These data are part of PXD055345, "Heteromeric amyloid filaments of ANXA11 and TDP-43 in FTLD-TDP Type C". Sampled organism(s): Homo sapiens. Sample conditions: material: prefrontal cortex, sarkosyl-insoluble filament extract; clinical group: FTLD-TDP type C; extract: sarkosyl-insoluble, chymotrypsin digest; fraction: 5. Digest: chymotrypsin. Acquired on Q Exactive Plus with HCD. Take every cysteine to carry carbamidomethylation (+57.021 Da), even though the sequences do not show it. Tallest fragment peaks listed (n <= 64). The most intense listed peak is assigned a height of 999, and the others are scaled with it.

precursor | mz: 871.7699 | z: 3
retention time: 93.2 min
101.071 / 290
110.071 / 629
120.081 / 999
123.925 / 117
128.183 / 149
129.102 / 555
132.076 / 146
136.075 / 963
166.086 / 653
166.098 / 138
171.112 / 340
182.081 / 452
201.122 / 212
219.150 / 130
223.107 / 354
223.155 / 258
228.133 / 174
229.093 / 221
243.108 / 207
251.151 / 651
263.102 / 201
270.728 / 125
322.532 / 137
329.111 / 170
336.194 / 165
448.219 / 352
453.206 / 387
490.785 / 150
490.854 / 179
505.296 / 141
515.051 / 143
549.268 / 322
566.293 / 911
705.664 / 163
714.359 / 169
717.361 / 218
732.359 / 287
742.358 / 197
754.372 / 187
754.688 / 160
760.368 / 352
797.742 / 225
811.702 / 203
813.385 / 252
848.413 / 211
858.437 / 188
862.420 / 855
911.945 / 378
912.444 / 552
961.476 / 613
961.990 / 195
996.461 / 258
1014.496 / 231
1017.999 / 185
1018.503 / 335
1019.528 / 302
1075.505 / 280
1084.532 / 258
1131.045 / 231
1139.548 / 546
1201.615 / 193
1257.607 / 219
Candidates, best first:
  HLSDLPSYTTN[Deamidated]GTVHVVVNNQIGF, leaning, 80%
Measured neutral mass: 2612.288 Da
Assigned peaks:
166.086,y1
223.107,y2
336.194,y3
251.151,b2
453.206,b4
566.293,b5
1014.496,b9
862.420,b16^2+
911.945,b17^2+
961.476,b18^2+
1018.503,b19^2+
1139.548,b21^2+
732.359,b7-18
448.219,b8-18^2+
996.461,b9-18
549.268,b10-18^2+
1131.045,b21-17^2+
223.155,a2
171.112,internal-IG
201.122,internal-LS
229.093,internal-NN
243.108,internal-NQ
101.071,imm(Q)
110.071,imm(H)
120.081,imm(F)
136.075,imm(Y)
912.444,b17^2+ isotope